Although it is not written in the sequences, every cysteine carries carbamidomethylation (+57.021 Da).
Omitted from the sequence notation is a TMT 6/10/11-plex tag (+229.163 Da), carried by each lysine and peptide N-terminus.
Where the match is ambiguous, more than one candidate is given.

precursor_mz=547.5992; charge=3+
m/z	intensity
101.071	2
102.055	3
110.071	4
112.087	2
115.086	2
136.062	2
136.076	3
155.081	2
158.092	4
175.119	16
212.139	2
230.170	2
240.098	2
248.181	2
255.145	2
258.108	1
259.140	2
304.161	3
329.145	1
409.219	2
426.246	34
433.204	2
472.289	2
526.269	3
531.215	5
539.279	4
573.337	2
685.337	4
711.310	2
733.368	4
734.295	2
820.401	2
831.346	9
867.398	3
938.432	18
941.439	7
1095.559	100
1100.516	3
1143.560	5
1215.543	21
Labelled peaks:
175.119: y1
426.246: y4
685.337: b5
1100.516: b9
1215.543: b10
158.092: y1-17
255.145: y2-17
409.219: y4-17
102.055: imm(E)
112.087: imm(R-17)
230.170: whole tag
Proposed sequence: GPEGDGSRDDPGPR (confidence 0.90)
Modifications: only the fixed ones
Chemical formula: C63[13C]4H106N21[15N]O26
Calculated mass: 1639.7753 Da
Mass error: +0.3 ppm
Matched intensity: 32%
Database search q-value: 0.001
Source protein: Isoform 2 of Ubiquitin carboxyl-terminal hydrolase 19 (USP19, O94966-2)
Observed mass: 1639.776 Da

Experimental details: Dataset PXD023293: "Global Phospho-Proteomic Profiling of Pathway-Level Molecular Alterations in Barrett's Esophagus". The sample was sourced from Homo sapiens. Sample conditions: material: esophageal biopsy; multiplexed: Barrett's esophagus, paired adjacent normal and non-Barrett's control biopsies. Digestion was done with trypsin. Source instrument: Q Exactive HF-X. Peaks come from MaxQuant's processed lists, in which most multiply charged fragments are given as 1+.